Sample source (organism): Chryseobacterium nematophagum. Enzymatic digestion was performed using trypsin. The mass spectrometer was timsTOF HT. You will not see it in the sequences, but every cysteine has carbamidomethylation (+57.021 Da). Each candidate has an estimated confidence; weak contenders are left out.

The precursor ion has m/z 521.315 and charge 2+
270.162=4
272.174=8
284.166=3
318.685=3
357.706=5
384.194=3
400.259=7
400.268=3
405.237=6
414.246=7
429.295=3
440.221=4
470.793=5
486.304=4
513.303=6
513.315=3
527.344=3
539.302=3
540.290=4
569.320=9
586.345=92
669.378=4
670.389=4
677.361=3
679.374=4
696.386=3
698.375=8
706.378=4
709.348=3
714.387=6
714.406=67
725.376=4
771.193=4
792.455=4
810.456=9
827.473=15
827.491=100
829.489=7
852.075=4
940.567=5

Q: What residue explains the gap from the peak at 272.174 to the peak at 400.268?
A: The residue mass of lysine (K) is 128.095, which matches the gap of 128.094.

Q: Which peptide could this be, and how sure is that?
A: {"TILQWKPR": 0.99}

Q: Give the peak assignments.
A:
827.491: y6
586.345: y4
714.406: y5
810.456: y6-NH3
569.320: y4-NH3
272.174: y2
414.246: y6++
940.567: y7
470.793: y7++
357.706: y5++
540.290: internal-QWKP
400.268: y3

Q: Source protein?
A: Aldehyde reductase (D1632_07130, A0A3M7LD64), residues 303 to 310; the same sequence is also encoded elsewhere (other genes: 1).

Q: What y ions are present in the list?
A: y2, y3, y4, y5, y6 and y7.